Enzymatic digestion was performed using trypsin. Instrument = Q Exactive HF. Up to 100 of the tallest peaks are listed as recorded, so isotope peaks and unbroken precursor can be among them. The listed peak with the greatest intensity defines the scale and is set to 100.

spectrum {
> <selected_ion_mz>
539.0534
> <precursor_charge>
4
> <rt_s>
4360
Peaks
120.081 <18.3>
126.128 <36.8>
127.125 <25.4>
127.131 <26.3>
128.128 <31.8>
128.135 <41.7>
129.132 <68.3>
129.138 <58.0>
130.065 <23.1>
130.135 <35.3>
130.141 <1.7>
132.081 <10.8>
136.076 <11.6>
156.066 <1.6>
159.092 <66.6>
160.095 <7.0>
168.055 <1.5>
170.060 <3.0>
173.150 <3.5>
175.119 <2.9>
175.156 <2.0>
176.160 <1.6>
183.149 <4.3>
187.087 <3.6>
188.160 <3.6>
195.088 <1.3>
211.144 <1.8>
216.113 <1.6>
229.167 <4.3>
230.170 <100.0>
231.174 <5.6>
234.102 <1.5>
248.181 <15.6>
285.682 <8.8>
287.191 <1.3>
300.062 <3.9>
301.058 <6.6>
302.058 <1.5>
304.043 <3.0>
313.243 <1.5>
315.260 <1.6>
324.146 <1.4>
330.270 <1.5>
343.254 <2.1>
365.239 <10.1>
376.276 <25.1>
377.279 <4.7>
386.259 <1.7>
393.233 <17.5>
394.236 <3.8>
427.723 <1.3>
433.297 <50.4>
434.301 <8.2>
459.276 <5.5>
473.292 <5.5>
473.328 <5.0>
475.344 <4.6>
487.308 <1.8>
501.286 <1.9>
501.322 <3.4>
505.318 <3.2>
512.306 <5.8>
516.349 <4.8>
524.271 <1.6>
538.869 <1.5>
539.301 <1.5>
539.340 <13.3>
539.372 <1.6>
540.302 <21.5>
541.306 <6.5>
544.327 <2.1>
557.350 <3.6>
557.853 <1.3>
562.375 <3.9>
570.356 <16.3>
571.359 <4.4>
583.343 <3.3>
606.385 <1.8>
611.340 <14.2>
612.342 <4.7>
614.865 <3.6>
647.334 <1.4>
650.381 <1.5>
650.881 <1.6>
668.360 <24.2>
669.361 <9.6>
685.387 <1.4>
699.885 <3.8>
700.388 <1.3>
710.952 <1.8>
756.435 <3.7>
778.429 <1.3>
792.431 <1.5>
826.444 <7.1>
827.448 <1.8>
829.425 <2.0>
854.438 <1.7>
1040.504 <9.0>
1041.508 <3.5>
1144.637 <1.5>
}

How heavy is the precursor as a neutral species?
2152.184 Da, i.e. (m/z − 1.00728) × 4.

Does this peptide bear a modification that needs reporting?
The answer is yes: a TMT 6/10/11-plex tag on the N-terminus, a TMT 6/10/11-plex tag on K8 and a TMT 6/10/11-plex tag on K12.

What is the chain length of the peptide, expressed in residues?
It has 12 residues.

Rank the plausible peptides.
[TMT6plex]-YFAGWADK[TMT6plex]WHGK[TMT6plex]
Estimated probability: 99%

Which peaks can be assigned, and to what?
Imm-F 120.081; reporter 126.128; reporter 127.125; reporter 127.131; reporter 128.128; reporter 128.135; reporter 129.132; reporter 129.138; reporter 130.135; reporter 130.141; Imm-Y 136.076; Imm-W 159.092; Imm-W 13C 160.095; internal HG 195.088; intact tag 230.170; intact tag 13C 231.174; y3++ 285.682; internal WH 324.146; a1+ 365.239; y1+ 376.276; y1+ 13C 377.279; b1+ 393.233; b1+ 13C 394.236; y2+ 433.297; y2+ 13C 434.301; internal DK[TMT6plex] 473.292; a2+ 512.306; internal ADK[TMT6plex] 544.327; y5++ 557.350; y5++ 13C 557.853; y3+ 570.356; y3+ 13C 571.359; a3+ 583.343; b3+ 611.340; b3+ 13C 612.342; y6++ 614.865; y7++ 650.381; y7++ 13C 650.881; b4+ 668.360; b4+ 13C 669.361; y4+ 756.435; b9++ 792.431; a5+ 826.444; a5+ 13C 827.448; b5+ 854.438; b7+ 1040.504; b7+ 13C 1041.508

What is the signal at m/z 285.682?
m/z: 285.682 | Ion: y3++ | Description: the last 3 residues (HGK), charge 2+

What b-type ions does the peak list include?
b1, b3, b4, b5, b7 and b9.

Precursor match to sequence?
The mass error is +0.8 ppm, as the calculated m/z is 539.0529.